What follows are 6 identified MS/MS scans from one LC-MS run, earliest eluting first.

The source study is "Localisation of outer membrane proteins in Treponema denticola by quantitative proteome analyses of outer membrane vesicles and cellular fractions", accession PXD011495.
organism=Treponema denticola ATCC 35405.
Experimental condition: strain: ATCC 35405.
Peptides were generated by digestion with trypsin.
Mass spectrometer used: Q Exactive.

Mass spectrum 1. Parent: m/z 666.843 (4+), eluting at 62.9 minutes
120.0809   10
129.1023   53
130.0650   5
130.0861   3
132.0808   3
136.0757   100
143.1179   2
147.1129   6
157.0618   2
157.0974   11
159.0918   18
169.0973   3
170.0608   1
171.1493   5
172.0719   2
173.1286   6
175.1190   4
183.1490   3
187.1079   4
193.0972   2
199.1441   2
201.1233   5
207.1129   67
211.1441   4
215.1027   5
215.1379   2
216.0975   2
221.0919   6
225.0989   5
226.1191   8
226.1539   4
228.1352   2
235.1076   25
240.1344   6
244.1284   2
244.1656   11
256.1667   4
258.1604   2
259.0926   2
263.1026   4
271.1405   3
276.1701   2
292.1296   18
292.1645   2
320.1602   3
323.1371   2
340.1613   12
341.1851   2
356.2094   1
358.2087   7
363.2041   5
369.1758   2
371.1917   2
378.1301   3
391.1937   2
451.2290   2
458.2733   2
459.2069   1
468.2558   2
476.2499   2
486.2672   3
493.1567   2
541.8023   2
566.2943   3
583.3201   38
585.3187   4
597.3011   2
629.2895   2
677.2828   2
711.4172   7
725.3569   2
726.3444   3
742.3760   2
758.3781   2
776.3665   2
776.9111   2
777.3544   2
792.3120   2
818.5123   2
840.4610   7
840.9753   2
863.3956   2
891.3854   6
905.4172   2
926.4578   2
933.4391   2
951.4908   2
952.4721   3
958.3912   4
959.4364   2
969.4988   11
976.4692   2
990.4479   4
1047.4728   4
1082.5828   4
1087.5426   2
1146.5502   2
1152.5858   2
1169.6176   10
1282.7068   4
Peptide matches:
* AYGVVDFDDKGNVLSIEEKPQNPK via the M+2 peak (confident, 99%)
Matched intensity: 81%
Fragment annotation: [(120.0809, "immonium F"), (129.1023, "y1-H2O"), (130.0861, "y1-NH3"), (136.0757, "immonium Y"), (147.1129, "y1"), (157.0974, "int(GV)"), (171.1493, "int(VV-CO)"), (172.0719, "int(GN)"), (173.1286, "int(LS-CO)"), (187.1079, "int(VD-CO)"), (193.0972, "int(YG-CO)"), (199.1441, "int(VV)"), (201.1233, "int(LS)"), (207.1129, "a2"), (215.1027, "int(VD)"), (221.0919, "int(YG)"), (226.1191, "int(PQ)"), (226.1539, "y2-H2O"), (235.1076, "b2"), (244.1284, "int(DK)"), (244.1656, "y2"), (256.1667, "int(GVV)"), (259.0926, "int(EE)"), (263.1026, "int(DF)"), (271.1405, "int(GNV)"), (292.1296, "b3"), (292.1645, "y5^2"), (320.1602, "int(YGV)"), (340.1613, "int(PQN)"), (341.1851, "y3-NH3"), (356.2094, "y6^2"), (358.2087, "y3"), (363.2041, "a4"), (371.1917, "int(GVVD)"), (378.1301, "int(DFD)"), (391.1937, "b4"), (459.2069, "int(SIEE)"), (468.2558, "y4-H2O"), (476.2499, "y8-H2O^2"), (486.2672, "y4"), (493.1567, "int(DFDD)"), (541.8023, "y9^2"), (566.2943, "y5-NH3"), (583.3201, "y5"), (585.3187, "y10^2"), (711.4172, "y6"), (776.9111, "y14^2"), (840.4610, "y7"), (840.9753, "y15^2"), (951.4908, "y8-H2O"), (952.4721, "y8-NH3"), (969.4988, "y8"), (976.4692, "b18^2"), (1082.5828, "y9"), (1152.5858, "y10-NH3"), (1169.6176, "y10"), (1282.7068, "y11")]

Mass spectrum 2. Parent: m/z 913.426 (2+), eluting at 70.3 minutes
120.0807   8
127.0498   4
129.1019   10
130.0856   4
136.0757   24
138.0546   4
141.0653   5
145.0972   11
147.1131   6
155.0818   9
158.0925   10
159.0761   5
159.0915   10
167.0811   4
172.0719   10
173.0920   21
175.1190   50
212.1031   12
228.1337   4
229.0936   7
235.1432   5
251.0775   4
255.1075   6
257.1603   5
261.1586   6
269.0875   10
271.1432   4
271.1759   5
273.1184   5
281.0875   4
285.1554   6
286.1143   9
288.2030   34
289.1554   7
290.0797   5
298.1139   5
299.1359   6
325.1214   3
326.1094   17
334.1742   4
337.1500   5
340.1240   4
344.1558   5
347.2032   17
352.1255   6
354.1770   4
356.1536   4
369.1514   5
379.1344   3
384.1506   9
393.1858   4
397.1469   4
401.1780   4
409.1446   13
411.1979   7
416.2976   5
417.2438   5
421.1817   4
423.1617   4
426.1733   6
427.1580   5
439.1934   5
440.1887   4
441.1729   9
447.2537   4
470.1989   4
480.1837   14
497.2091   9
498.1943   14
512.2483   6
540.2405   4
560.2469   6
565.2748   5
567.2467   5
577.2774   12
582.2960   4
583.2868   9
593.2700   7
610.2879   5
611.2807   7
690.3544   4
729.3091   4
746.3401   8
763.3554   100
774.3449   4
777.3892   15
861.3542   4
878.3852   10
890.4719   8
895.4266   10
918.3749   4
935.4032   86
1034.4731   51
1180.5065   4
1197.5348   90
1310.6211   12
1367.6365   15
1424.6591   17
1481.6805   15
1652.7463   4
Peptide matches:
* ATGNGGGIYVGDWC[+57.0215]ELR via the M+1 peak (confident, 99%)
Matched intensity: 69%
Fragment annotation: [(136.0757, "immonium Y"), (141.0653, "int(TG-H2O)"), (145.0972, "a2"), (155.0818, "b2-H2O"), (158.0925, "y1-NH3"), (159.0761, "int(TG)"), (159.0915, "immonium W"), (172.0719, "int(GN)"), (173.0920, "b2"), (175.1190, "y1"), (212.1031, "b3-H2O"), (228.1337, "int(GGI)"), (229.0936, "int(GNG)"), (255.1075, "int(TGN-H2O)"), (271.1759, "y2-NH3"), (273.1184, "int(TGN)"), (285.1554, "int(GGGI)"), (286.1143, "int(GNGG)"), (288.2030, "y2"), (290.0797, "int(C[+57.0215]E)"), (334.1742, "int(GIY)"), (344.1558, "b4"), (384.1506, "b5-NH3"), (401.1780, "b5"), (417.2438, "y3"), (440.1887, "b6-H2O"), (441.1729, "b6-NH3"), (497.2091, "b7-H2O"), (498.1943, "b7-NH3"), (560.2469, "y4-NH3"), (577.2774, "y4"), (610.2879, "b8-H2O"), (611.2807, "b8-NH3"), (763.3554, "y5"), (774.3449, "b9-NH3"), (861.3542, "y6-NH3"), (878.3852, "y6"), (918.3749, "y7-NH3"), (935.4032, "y7"), (1034.4731, "y8"), (1180.5065, "y9-NH3"), (1197.5348, "y9"), (1310.6211, "y10"), (1367.6365, "y11"), (1424.6591, "y12"), (1481.6805, "y13"), (1652.7463, "y15")]

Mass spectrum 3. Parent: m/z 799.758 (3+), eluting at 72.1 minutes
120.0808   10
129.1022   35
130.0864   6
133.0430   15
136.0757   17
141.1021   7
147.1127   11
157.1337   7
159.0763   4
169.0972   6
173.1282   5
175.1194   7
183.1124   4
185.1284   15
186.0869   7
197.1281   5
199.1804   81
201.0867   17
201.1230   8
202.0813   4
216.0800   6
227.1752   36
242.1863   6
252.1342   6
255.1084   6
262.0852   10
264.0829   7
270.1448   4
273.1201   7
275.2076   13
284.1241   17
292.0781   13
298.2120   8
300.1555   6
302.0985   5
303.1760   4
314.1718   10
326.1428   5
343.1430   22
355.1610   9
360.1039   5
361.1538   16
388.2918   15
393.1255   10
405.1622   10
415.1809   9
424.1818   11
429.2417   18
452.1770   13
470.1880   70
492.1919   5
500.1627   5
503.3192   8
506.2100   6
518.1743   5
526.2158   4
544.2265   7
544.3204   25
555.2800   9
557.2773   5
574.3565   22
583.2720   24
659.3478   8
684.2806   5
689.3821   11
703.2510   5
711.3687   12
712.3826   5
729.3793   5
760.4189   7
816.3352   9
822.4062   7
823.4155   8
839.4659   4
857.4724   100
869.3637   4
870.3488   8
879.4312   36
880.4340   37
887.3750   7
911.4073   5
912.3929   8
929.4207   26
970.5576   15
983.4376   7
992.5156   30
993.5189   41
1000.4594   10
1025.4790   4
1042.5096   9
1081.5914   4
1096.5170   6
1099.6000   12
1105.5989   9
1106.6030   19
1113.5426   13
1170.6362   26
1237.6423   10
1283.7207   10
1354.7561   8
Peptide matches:
* IIANSAEDDLAIAEIPADADIKK via the M+1 peak (confident, 99%)
Matched intensity: 52%
Fragment annotation: [(129.1022, "y1-H2O"), (130.0864, "y1-NH3"), (147.1127, "y1"), (199.1804, "a2"), (227.1752, "b2"), (255.1084, "int(ANS-H2O)"), (273.1201, "int(ANS)"), (275.2076, "y2"), (284.1241, "int(PAD)"), (298.2120, "b3"), (300.1555, "int(DLA)"), (302.0985, "int(DAD)"), (314.1718, "int(IAE)"), (355.1610, "int(PADA)"), (360.1039, "int(EDD)"), (388.2918, "y3"), (415.1809, "int(DDLA)"), (429.2417, "y8^2"), (470.1880, "int(PADAD)"), (503.3192, "y4"), (574.3565, "y5"), (583.2720, "int(PADADI)"), (689.3821, "y6"), (760.4189, "y7"), (839.4659, "y8-H2O"), (857.4724, "y8"), (911.4073, "b9-H2O"), (912.3929, "b9-NH3"), (929.4207, "b9"), (970.5576, "y9"), (1025.4790, "b10-NH3"), (1042.5096, "b10"), (1081.5914, "y10-H2O"), (1096.5170, "b11-NH3"), (1099.6000, "y10"), (1113.5426, "b11"), (1170.6362, "y11"), (1283.7207, "y12"), (1354.7561, "y13")]

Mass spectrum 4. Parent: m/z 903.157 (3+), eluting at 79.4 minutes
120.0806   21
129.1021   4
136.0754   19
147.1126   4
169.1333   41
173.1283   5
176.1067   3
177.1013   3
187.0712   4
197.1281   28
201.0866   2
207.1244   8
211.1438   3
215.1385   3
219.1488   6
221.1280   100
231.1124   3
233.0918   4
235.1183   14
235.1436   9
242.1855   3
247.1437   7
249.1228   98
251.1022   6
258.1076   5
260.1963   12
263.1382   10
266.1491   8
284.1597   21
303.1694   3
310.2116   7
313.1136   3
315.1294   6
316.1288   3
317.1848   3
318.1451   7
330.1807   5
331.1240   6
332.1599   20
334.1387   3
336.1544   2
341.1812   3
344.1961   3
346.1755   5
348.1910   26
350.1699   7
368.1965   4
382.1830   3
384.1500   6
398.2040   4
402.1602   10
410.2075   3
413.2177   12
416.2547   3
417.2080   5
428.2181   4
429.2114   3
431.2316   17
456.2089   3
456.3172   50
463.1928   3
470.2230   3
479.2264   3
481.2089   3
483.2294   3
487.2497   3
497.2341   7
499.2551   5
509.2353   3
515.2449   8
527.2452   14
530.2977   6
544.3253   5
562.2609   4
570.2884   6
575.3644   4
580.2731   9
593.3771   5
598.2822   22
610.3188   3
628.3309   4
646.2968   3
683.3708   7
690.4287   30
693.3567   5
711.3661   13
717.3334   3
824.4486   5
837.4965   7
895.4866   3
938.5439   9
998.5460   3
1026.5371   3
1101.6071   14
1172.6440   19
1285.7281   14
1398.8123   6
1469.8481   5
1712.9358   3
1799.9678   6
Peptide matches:
* TFVYSIPVSGGEALLAYTFPHPVLK via the M+1 peak (confident, 99%)
Matched intensity: 82%
Fragment annotation: [(120.0806, "immonium F"), (129.1021, "y1-H2O"), (136.0754, "immonium Y"), (147.1126, "y1"), (169.1333, "int(PV-CO)"), (187.0712, "int(GE)"), (197.1281, "int(PV)"), (201.0866, "int(EA)"), (207.1244, "int(PH-CO)"), (211.1438, "int(IP)"), (219.1488, "int(FV-CO)"), (221.1280, "a2"), (231.1124, "b2-H2O"), (233.0918, "int(YS-H2O)"), (235.1183, "int(PH)"), (235.1436, "int(VY-CO)"), (242.1855, "y2-H2O"), (247.1437, "int(FV)"), (249.1228, "b2"), (251.1022, "int(YS)"), (258.1076, "int(GEA)"), (260.1963, "y2"), (263.1382, "int(VY)"), (266.1491, "int(PVS-H2O)"), (284.1597, "int(PVS)"), (310.2116, "int(IPV)"), (315.1294, "int(GGEA)"), (318.1451, "int(AYT-H2O)"), (330.1807, "b3-H2O"), (331.1240, "int(SGGE)"), (332.1599, "int(VYS-H2O)"), (336.1544, "int(AYT)"), (341.1812, "int(PVSG)"), (346.1755, "int(TFP)"), (348.1910, "b3"), (350.1699, "int(VYS)"), (398.2040, "int(PVSGG)"), (410.2075, "int(FVY)"), (456.3172, "y4"), (509.2353, "int(YTFP)"), (527.2452, "int(PVSGGE)"), (544.3253, "int(PHPVL)"), (570.2884, "a5"), (580.2731, "b5-H2O"), (593.3771, "y5"), (598.2822, "b5"), (683.3708, "a6"), (690.4287, "y6"), (693.3567, "b6-H2O"), (711.3661, "b6"), (837.4965, "y7"), (938.5439, "y8"), (998.5460, "y19^2"), (1101.6071, "y9"), (1172.6440, "y10"), (1285.7281, "y11"), (1398.8123, "y12"), (1469.8481, "y13"), (1712.9358, "y16"), (1799.9678, "y17")]

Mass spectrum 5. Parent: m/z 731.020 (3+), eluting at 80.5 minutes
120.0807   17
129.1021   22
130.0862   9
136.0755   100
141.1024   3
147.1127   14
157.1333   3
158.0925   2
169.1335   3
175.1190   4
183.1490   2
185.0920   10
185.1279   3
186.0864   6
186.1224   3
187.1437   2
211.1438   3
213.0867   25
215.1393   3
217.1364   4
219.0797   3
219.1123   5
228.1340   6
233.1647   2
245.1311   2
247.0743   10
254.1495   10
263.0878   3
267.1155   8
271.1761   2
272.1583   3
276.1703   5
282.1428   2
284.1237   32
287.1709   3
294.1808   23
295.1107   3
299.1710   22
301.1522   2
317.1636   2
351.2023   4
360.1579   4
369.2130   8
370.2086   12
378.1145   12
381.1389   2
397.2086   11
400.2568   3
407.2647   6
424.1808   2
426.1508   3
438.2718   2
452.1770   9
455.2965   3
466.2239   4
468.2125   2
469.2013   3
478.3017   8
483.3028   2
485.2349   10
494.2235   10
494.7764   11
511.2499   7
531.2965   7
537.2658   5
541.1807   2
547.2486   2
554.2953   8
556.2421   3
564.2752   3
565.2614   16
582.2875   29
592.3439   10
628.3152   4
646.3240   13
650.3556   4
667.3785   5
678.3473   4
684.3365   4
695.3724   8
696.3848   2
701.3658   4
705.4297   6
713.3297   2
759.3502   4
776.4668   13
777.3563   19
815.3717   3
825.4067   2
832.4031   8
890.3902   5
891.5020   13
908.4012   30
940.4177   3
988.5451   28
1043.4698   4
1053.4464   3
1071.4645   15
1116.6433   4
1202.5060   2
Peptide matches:
* KGTLMDMMYMPDALNAIFK via the M+1 peak (confident, 99%)
Matched intensity: 77%
Fragment annotation: [(120.0807, "immonium F"), (129.1021, "y1-H2O"), (130.0862, "y1-NH3"), (136.0755, "immonium Y"), (147.1127, "y1"), (157.1333, "int(AL-CO)"), (158.0925, "int(NA-CO)"), (185.0920, "int(PD-CO)"), (185.1279, "int(AL)"), (186.0864, "int(NA)"), (186.1224, "b2"), (187.1437, "int(TL-CO)"), (213.0867, "int(PD)"), (215.1393, "int(TL)"), (217.1364, "int(LM-CO)"), (219.0797, "int(MD-CO)"), (228.1340, "int(LN)"), (245.1311, "int(LM)"), (247.0743, "int(MD)"), (254.1495, "int(GTL-H2O)"), (263.0878, "int(MM)"), (267.1155, "int(MY-CO)"), (272.1583, "int(GTL)"), (276.1703, "y2-H2O"), (284.1237, "int(PDA)"), (287.1709, "b3"), (294.1808, "y2"), (295.1107, "int(MY)"), (299.1710, "int(ALN)"), (360.1579, "int(LMD)"), (370.2086, "int(ALNA)"), (378.1145, "int(MDM)"), (397.2086, "int(PDAL)"), (400.2568, "b4"), (407.2647, "y3"), (426.1508, "int(MMY)"), (478.3017, "y4"), (494.7764, "y9^2"), (511.2499, "int(PDALN)"), (531.2965, "b5"), (541.1807, "int(DMMY)"), (582.2875, "int(PDALNA)"), (592.3439, "y5"), (628.3152, "b6-H2O"), (646.3240, "b6"), (705.4297, "y6"), (759.3502, "b7-H2O"), (776.4668, "y7"), (777.3563, "b7"), (890.3902, "b8-H2O"), (908.4012, "b8"), (940.4177, "b17-NH3^2"), (988.5451, "y9"), (1043.4698, "a9"), (1053.4464, "b9-H2O"), (1071.4645, "b9"), (1202.5060, "b10")]

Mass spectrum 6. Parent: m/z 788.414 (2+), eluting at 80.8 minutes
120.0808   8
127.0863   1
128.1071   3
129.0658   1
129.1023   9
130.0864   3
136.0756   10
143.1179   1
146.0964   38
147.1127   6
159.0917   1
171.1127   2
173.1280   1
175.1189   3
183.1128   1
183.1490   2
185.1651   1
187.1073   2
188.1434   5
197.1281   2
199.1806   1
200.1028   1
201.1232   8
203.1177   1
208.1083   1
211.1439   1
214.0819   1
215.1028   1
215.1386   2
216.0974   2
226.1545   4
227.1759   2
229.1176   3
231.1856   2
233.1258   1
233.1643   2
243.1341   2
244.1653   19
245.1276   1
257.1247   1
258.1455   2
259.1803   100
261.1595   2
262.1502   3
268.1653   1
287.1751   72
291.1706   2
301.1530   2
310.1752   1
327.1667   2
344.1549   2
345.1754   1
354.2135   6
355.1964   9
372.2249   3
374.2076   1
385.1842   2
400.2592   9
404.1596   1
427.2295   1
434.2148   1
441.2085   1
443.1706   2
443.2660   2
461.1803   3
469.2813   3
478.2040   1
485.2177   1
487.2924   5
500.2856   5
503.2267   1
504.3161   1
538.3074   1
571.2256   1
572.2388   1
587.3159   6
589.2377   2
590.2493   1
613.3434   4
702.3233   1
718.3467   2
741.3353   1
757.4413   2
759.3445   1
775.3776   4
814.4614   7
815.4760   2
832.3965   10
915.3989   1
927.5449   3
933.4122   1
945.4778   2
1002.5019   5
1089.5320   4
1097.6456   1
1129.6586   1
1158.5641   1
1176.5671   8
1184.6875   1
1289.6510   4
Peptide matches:
* [+26.0157]-LFISSGLGGMSGAQPK (fairly confident, 90%)
Matched intensity: 69%
Fragment annotation: [(120.0808, "immonium F"), (129.0658, "int(GA)"), (129.1023, "y1-H2O"), (130.0864, "y1-NH3"), (143.1179, "int(GL-CO)"), (147.1127, "y1"), (171.1127, "int(GL)"), (173.1280, "int(IS-CO)"), (183.1128, "int(IS-H2O)"), (200.1028, "int(AQ)"), (201.1232, "int(IS)"), (216.0974, "int(SGA)"), (226.1545, "y2-H2O"), (233.1643, "int(FI-CO)"), (244.1653, "y2"), (257.1247, "int(GAQ)"), (258.1455, "int(SGL)"), (259.1803, "a2"), (261.1595, "int(FI)"), (287.1751, "b2"), (344.1549, "int(SGAQ)"), (345.1754, "int(ISSG)"), (354.2135, "y3-H2O"), (355.1964, "y3-NH3"), (372.2249, "y3"), (400.2592, "b3"), (443.2660, "y4"), (469.2813, "b4-H2O"), (487.2924, "b4"), (500.2856, "y5"), (587.3159, "y6"), (718.3467, "y7"), (775.3776, "y8"), (832.3965, "y9"), (945.4778, "y10"), (1002.5019, "y11"), (1089.5320, "y12"), (1158.5641, "y13-H2O"), (1176.5671, "y13"), (1289.6510, "y14")]